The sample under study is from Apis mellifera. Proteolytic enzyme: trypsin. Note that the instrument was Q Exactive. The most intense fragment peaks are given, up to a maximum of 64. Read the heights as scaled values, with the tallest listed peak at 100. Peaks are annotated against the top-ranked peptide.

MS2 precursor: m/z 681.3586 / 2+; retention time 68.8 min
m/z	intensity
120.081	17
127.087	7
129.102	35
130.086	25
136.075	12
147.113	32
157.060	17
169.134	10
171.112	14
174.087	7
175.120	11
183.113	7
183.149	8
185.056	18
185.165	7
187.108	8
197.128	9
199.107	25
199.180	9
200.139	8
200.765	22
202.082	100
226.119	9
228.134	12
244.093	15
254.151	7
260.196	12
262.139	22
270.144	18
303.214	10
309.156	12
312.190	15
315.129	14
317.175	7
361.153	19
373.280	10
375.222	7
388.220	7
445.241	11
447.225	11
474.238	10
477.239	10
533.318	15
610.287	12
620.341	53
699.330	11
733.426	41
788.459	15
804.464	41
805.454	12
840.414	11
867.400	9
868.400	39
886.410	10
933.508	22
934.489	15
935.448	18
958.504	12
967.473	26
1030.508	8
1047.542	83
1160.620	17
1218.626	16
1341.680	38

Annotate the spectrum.
y1 147.11, y2 260.20, y3 373.28, y5 620.34, y6 733.43, y7 804.46, y8 933.51, y9 1047.54, y10 1160.62, b2 202.08, y1-H2O 129.10, y1-NH3 130.09, b2-NH3 185.06, a2 174.09, NI-CO internal 200.14, NI internal 228.13, NE internal 244.09, NEA internal 315.13, ISC[Carbamidomethyl] internal 361.15, ISC[Carbamidomethyl]L internal 474.24

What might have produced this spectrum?
SNINEAISC[Carbamidomethyl]LLK
Confidence: 0.99
Runners-up: nothing close

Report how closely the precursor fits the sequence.
Computed m/z 681.3583, giving +0.4 ppm error.

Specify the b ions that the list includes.
b2.

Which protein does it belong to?
Alpha-soluble NSF attachment protein (552830, A0A7M7GZ79), residues 93 to 104.